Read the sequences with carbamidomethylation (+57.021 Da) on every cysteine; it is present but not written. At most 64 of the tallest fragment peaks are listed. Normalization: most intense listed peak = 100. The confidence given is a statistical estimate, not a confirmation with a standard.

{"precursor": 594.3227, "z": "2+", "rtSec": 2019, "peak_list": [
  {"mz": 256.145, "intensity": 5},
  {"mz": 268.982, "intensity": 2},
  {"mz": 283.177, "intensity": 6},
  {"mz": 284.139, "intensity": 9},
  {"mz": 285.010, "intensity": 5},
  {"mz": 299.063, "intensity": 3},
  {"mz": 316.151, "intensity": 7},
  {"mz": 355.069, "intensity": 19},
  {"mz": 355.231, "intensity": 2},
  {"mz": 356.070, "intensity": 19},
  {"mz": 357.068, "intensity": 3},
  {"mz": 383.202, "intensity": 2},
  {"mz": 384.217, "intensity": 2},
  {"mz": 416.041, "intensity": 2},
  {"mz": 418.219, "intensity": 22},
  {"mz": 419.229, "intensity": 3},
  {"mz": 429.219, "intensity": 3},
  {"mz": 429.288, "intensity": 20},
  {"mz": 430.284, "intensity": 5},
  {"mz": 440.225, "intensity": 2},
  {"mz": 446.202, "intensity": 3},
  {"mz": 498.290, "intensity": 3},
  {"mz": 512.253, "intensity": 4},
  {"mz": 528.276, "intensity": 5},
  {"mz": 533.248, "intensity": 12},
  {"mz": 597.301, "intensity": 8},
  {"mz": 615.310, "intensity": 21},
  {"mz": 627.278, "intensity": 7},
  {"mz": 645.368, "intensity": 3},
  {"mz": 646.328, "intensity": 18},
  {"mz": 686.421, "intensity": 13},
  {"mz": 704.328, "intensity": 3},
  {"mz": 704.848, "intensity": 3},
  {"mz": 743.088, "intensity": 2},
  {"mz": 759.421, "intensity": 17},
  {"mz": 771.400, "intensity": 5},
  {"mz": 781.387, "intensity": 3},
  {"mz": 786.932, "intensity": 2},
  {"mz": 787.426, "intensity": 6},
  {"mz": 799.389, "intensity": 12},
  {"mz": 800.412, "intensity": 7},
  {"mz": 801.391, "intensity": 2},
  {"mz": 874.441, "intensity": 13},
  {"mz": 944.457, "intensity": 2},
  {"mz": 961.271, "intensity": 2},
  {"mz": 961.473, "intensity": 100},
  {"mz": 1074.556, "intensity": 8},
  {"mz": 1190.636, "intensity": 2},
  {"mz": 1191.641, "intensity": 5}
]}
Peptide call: LISDLLDWGR (confident, 99%)
Elemental formula: C54H86N14O16
Monoisotopic mass: 1186.6346 Da
Share of listed intensity explained: 45%
Cleavages seen: 7 of 9
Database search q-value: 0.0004
Matched peaks: {"y8+": 961.473, "y3+": 418.219, "y5+": 646.328, "y6+": 759.421, "y7+": 874.441, "y4+": 533.248, "y9+": 1074.556, "ISD internal": 316.151}
Probable second peptide in the scan: RLEESPSPWVEDFLGTVPGKK [z=4] - b4+ 528.276, b5+ 615.310, y7+ 686.421, b7+ 799.389, y11+ 1190.636

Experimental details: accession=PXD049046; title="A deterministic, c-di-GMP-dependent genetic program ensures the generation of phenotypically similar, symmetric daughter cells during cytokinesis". The sample was taken from Myxococcus xanthus. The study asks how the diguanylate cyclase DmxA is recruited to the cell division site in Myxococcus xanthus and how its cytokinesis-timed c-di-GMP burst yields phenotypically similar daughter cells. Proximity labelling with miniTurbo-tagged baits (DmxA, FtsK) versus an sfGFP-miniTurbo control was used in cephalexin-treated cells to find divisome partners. Sample details: material: cells; treatment: biotin 100 µM and cephalexin 35 µg/ml; time: 4 h; medium: 1% CTT liquid medium; extract: streptavidin enrichment of biotinylated proteins, on-bead tryptic digest. Digestion of the proteins employed trypsin. MS instrument: Orbitrap Exploris 480 | fragmentation: HCD.